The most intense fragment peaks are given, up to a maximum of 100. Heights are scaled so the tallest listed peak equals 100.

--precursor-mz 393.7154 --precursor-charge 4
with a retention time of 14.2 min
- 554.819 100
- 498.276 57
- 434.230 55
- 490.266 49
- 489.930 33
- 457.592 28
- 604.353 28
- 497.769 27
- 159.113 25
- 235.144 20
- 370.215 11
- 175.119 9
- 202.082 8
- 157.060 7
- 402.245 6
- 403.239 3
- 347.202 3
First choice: SNYVLKGHRDVQR
How sure: 99%
Modifications: none
Elemental formula: C67H110N24O20
Monoisotopic mass: 1570.8328 Da
Explained intensity: 76%
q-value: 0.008
Protein: Peptidoglycan recognition protein 1 (PGLYRP1, O75594)
Position in protein: 163-175
Protein's organism: Homo sapiens
Residues the ladder does not order: S1-N2, G7-D10, V11-Q12
Annotation: [(175.119, "y1"), (202.082, "b2"), (370.215, "y9+++"), (402.245, "y3"), (403.239, "y10+++"), (434.230, "y7++"), (457.592, "y11+++"), (490.266, "int. NYVL"), (498.276, "y8++"), (554.819, "y9++"), (604.353, "y10++")]

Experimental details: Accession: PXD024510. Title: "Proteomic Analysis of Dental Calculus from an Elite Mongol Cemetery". The sample was taken from Homo sapiens. Conditions of this sample: material: dental calculus (archaeological); extract: SP3 protein extraction, trypsin digest. Enzyme used for proteolysis: trypsin. Acquired on Q Exactive.